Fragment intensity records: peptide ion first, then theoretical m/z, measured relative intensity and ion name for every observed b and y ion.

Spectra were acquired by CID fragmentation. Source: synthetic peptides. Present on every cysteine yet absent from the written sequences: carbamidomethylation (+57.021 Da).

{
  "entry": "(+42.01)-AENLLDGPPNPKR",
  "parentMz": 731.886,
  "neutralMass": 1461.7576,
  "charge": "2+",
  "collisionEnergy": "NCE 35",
  "mz_values": [243.098, 357.140, 383.222, 400.267, 470.225, 497.277, 514.310, 553.819, 583.309, 610.841, 611.362, 644.830, 675.362, 698.336, 708.415, 765.437, 880.464, 993.548],
  "intensity_values": [20, 230, 20, 40, 400, 10, 10, 10, 130, 40, 50, 20, 40, 30, 140, 999, 250, 100],
  "ann": ["b2+", "b3+", "y7++", "y3+", "b4+", "y9++", "y4+", "y10++", "b5+", "y11++", "y5+", "b12++", "y12++", "b6+", "y6+", "y7+", "y8+", "y9+"]
}

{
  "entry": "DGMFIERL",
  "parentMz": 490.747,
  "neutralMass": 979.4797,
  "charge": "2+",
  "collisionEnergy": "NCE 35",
  "mz_values": [173.056, 288.203, 304.096, 339.203, 404.723, 417.246, 425.200, 433.234, 451.165, 530.330, 564.249, 677.398, 693.291, 808.439, 849.392],
  "intensity_values": [10, 100, 390, 50, 180, 569, 350, 70, 340, 769, 260, 999, 60, 20, 140],
  "ann": ["b2+", "y2+", "b3+", "y5++", "y6++", "y3+", "b7++", "y7++", "b4+", "y4+", "b5+", "y5+", "b6+", "y6+", "b7+"]
}

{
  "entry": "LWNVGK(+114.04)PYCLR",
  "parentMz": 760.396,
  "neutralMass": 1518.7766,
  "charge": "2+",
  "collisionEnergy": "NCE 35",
  "mz_values": [288.203, 300.171, 414.214, 448.234, 504.258, 513.282, 553.792, 570.303, 611.297, 673.340, 703.854, 708.350, 812.441, 950.488, 1007.509, 1072.557, 1106.578, 1220.620, 1232.588, 1345.672],
  "intensity_values": [20, 100, 150, 50, 30, 160, 30, 50, 240, 20, 240, 999, 430, 120, 569, 30, 130, 100, 10, 30],
  "ann": ["y2+", "b2+", "b3+", "y3+", "y7++", "b4+", "y8++", "b5+", "y4+", "b10++", "y10++", "y5+", "b6+", "y6+", "y7+", "b8+", "y8+", "y9+", "b9+", "b10+"]
}

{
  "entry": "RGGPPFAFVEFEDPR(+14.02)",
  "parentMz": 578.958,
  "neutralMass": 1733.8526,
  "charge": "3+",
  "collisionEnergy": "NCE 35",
  "mz_values": [189.135, 201.111, 233.132, 271.151, 286.187, 306.666, 339.166, 342.185, 368.204, 401.214, 403.688, 415.719, 453.222, 465.257, 526.756, 530.257, 562.275, 603.309, 612.325, 635.809, 667.830, 677.325, 683.362, 684.335, 725.344, 732.862, 761.372, 773.870, 806.368, 830.431, 905.436, 929.499, 1052.505, 1058.542, 1123.542],
  "intensity_values": [70, 30, 10, 20, 350, 30, 70, 40, 50, 200, 70, 150, 90, 679, 100, 999, 280, 410, 110, 100, 490, 340, 90, 40, 480, 20, 90, 70, 320, 140, 30, 80, 10, 50, 20],
  "ann": ["y1+", "y3++", "b5++", "b3+", "y2+", "b6++", "y5++", "b7++", "b4+", "y3+", "y6++", "b8++", "y7++", "b5+", "y8++", "y4+", "y9++", "b11++", "b6+", "y10++", "b12++", "y5+", "b7+", "y11++", "b13++", "y12++", "y13++", "b14++", "y6+", "b8+", "y7+", "b9+", "y8+", "b10+", "y9+"]
}

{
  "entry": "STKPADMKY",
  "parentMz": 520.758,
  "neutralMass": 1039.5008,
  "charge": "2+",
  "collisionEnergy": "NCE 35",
  "mz_values": [182.081, 189.087, 278.625, 300.653, 310.176, 317.182, 414.235, 426.718, 430.221, 441.217, 477.242, 485.272, 556.244, 600.299, 627.281, 724.333, 731.339, 852.428, 859.434],
  "intensity_values": [80, 40, 20, 10, 100, 60, 90, 350, 220, 909, 30, 30, 60, 999, 30, 949, 400, 90, 190],
  "ann": ["y1+", "b2+", "y4++", "b6++", "y2+", "b3+", "b4+", "y7++", "b8++", "y3+", "y8++", "b5+", "y4+", "b6+", "y5+", "y6+", "b7+", "y7+", "b8+"]
}

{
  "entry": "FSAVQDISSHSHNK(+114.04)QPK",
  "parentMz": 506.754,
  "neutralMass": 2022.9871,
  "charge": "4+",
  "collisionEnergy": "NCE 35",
  "mz_values": [235.108, 244.166, 306.145, 364.706, 392.867, 405.213, 421.878, 459.573, 470.885, 476.752, 497.915, 540.601, 545.281, 573.624, 588.797, 597.303, 614.362, 626.314, 632.313, 648.299, 688.855, 746.369, 810.398, 859.932],
  "intensity_values": [70, 20, 10, 10, 10, 30, 30, 170, 30, 10, 60, 90, 20, 210, 70, 999, 30, 490, 250, 90, 60, 150, 90, 10],
  "ann": ["b2+", "y2+", "b3+", "y5++", "y9+++", "b4+", "y10+++", "y11+++", "b13+++", "y7++", "y12+++", "y13+++", "y8++", "y14+++", "y9++", "y15+++", "y4+", "y16+++", "y10++", "b6+", "y11++", "y12++", "y13++", "y14++"]
}

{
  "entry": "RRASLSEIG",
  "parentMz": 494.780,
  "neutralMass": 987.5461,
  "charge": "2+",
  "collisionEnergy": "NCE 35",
  "mz_values": [189.123, 236.143, 292.685, 313.210, 318.166, 336.201, 400.722, 457.264, 471.279, 800.437],
  "intensity_values": [30, 10, 10, 30, 10, 60, 999, 210, 20, 10],
  "ann": ["y2+", "b4++", "b5++", "b2+", "y3+", "b6++", "b7++", "b8++", "b4+", "b7+"]
}

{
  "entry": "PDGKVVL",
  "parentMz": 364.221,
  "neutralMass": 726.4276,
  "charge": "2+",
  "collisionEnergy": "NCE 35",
  "mz_values": [132.102, 199.605, 213.087, 231.170, 249.140, 270.108, 298.674, 398.203, 458.334, 497.272, 515.355, 596.340, 630.382],
  "intensity_values": [159, 42, 202, 128, 21, 21, 999, 106, 11, 159, 436, 351, 446],
  "ann": ["y1+", "b4++", "b2+", "y2+", "b5++", "b3+", "b6++", "b4+", "y4+", "b5+", "y5+", "b6+", "y6+"]
}

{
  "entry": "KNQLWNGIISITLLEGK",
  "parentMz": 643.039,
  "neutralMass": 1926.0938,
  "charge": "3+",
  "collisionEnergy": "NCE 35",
  "mz_values": [186.106, 204.134, 242.648, 243.145, 280.176, 333.177, 335.687, 371.204, 387.242, 392.709, 421.219, 430.758, 446.261, 477.761, 484.288, 487.300, 534.303, 543.842, 559.345, 572.353, 577.819, 629.374, 634.362, 660.393, 670.367, 684.885, 722.414, 741.427, 773.477, 778.956, 784.410, 797.969, 841.432, 842.985, 860.509, 862.491, 891.001, 900.007, 954.516, 973.593, 1067.600, 1086.677, 1143.698, 1154.632],
  "intensity_values": [20, 130, 80, 260, 20, 390, 10, 40, 70, 30, 70, 90, 559, 769, 90, 410, 509, 190, 559, 989, 350, 180, 739, 869, 80, 539, 60, 460, 480, 50, 260, 400, 220, 400, 999, 629, 90, 100, 450, 350, 50, 20, 50, 30],
  "ann": ["b3++", "y2+", "b4++", "b2+", "y5++", "y3+", "b5++", "b3+", "y7++", "b6++", "b7++", "y8++", "y4+", "b8++", "b4+", "y9++", "b9++", "y10++", "y5+", "y11++", "b10++", "y12++", "b11++", "y6+", "b5+", "b12++", "y13++", "b13++", "y7+", "y14++", "b6+", "b14++", "b7+", "y15++", "y8+", "b15++", "b16++", "y16++", "b8+", "y9+", "b9+", "y10+", "y11+", "b10+"]
}